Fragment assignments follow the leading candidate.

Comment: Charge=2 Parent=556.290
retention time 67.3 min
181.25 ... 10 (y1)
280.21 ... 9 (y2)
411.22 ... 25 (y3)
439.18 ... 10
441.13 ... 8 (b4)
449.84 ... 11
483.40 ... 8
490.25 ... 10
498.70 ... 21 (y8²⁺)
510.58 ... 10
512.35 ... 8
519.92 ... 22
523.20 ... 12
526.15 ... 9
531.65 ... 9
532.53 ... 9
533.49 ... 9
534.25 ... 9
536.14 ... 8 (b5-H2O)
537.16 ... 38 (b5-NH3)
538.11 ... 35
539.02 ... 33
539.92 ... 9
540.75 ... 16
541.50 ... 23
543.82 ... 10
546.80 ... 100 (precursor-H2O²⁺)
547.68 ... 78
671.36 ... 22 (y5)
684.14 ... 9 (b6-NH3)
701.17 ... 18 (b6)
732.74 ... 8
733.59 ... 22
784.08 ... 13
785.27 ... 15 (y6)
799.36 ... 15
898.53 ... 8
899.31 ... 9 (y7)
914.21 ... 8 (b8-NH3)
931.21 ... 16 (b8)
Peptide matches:
1. DPNNLFMVR(+6.02): 99%
Mods: a heavy SILAC label on R9
Share of listed intensity explained: 44%
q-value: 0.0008
Protein's organism: Mus musculus
Residues the ladder does not order: L5-F6

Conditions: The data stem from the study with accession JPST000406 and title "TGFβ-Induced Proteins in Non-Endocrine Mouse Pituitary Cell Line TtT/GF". The sample was obtained from Mus musculus. Recorded for this sample: strain: TtT/GF; material: cultured cells; silac mix: vehicle (light) and SB431542 TGFβ receptor I inhibitor (heavy); fraction: fraction 11. Peptides were produced with trypsin as the protease. Mass spectrometer used: LTQ Orbitrap. Low-resolution MS/MS; allow 0.5 m/z on fragment masses.